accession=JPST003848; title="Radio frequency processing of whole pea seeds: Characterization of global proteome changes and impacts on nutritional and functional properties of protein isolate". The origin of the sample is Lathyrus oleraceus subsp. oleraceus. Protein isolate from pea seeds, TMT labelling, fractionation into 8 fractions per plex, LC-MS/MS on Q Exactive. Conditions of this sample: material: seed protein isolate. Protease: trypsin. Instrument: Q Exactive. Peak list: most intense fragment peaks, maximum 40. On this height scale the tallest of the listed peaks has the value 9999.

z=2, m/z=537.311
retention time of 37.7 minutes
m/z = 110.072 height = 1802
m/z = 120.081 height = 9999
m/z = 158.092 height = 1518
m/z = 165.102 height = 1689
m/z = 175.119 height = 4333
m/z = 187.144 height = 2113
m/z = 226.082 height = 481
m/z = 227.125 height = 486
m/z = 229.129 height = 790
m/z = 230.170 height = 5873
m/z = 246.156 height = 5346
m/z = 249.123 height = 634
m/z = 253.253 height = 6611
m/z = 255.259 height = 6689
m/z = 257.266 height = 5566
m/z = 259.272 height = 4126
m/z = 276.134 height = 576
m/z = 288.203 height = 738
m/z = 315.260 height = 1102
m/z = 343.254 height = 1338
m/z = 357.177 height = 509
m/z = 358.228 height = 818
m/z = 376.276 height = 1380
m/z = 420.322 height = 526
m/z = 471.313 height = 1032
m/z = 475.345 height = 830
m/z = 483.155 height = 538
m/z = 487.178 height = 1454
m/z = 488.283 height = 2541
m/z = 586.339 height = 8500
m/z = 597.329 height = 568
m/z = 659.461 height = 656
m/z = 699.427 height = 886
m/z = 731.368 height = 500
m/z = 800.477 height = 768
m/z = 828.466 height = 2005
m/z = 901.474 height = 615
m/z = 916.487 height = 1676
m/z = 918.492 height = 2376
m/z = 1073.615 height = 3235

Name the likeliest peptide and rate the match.
* [+229.1629]-LQDIEAR (prob. 99%)

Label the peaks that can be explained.
175.119 = y(1) +R; 246.156 = y(2) +A; 488.283 = y(4) +IE; 731.368 = y(6) +QD; 343.254 = b(1) +[+229.1629]-L; 471.313 = b(2) +Q; 586.339 = b(3) +D; 699.427 = b(4) +I; 828.466 = b(5) +E; 158.092 = y(1)-NH3; 229.129 = y(2)-NH3; 315.260 = a(1); 800.477 = a(5); 1073.615 = prec; 357.177 = internal QDI; 230.170 = cleaved tag